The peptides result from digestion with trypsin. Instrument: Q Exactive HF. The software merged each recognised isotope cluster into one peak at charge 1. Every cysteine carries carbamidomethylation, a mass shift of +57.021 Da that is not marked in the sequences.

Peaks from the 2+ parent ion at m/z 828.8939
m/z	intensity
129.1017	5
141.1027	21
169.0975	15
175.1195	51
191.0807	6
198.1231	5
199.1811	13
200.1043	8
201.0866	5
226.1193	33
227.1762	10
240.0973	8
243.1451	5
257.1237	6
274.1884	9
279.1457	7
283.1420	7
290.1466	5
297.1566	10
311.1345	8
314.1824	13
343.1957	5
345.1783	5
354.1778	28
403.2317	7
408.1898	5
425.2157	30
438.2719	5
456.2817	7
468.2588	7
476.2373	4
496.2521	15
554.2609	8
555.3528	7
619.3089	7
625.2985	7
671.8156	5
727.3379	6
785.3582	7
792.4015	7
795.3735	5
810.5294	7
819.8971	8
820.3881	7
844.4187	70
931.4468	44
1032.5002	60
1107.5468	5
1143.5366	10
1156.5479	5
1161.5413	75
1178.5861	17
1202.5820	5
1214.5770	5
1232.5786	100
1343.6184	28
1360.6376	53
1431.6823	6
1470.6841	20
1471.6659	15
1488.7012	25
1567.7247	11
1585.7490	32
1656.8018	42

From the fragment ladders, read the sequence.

Charge 2+ and m/z 828.8939 put the neutral mass of the precursor at 1655.773 Da.

y series, read from the C-terminus, starting from water plus a proton (19.018):
y1 175.1195: +156.1017 = R
y2 290.1466: +115.0271 = D
y3 403.2317: +113.0851 = L/I
y5 619.3089: +216.0772 = maybe D + T, or E + S; order not shown
y7 844.4187: +225.1098 = maybe P + Q; order not shown
y8 931.4468: +87.0281 = S
y9 1032.5002: +101.0534 = T
y10 1161.5413: +129.0411 = E
y11 1232.5786: +71.0373 = A
y12 1360.6376: +128.0590 = Q
y13 1488.7012: +128.0636 = Q
y14 1585.7490: +97.0478 = P
Last y ion to whole peptide (MH+): 71.03 = A

b ions read from the N-terminal end; the starting point is a proton (1.007):
b2 169.0975: +168.0902 = maybe A + P; order not shown
b3 297.1566: +128.0591 = Q
b4 425.2157: +128.0591 = Q
b5 496.2521: +71.0364 = A
b6 625.2985: +129.0464 = E

Sequence with mass gaps: APQQAETS<gap 225.1098><gap 216.0772>LDR. Read L as L or I.

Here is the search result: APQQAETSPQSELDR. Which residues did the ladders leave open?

225.1098: PQ, 225.111 by calculation
216.0772: SE, 216.075 by calculation
Peptide mass: 1655.775 Da (calculated).

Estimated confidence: 0.99
Peak identities: 141.1027 (a2); 169.0975 (b2); 175.1195 (y1); 198.1231 (internal-PQ-CO); 200.1043 (internal-QA); 201.0866 (internal-AE); 226.1193 (internal-PQ); 257.1237 (internal-QQ); 279.1457 (b3-H2O); 290.1466 (y2); 297.1566 (b3); 354.1778 (internal-PQQ); 403.2317 (y3); 408.1898 (b4-NH3); 425.2157 (b4); 468.2588 (a5); 496.2521 (b5); 554.2609 (internal-PQQAE); 619.3089 (y5); 625.2985 (b6); 671.8156 (y12-H2O++); 819.8971 (prec-H2O++); 820.3881 (prec-NH3++); 844.4187 (y7); 931.4468 (y8); 1032.5002 (y9); 1143.5366 (y10-H2O); 1161.5413 (y10); 1214.5770 (y11-H2O); 1232.5786 (y11); 1343.6184 (y12-NH3); 1360.6376 (y12); 1470.6841 (y13-H2O); 1471.6659 (y13-NH3); 1488.7012 (y13); 1585.7490 (y14)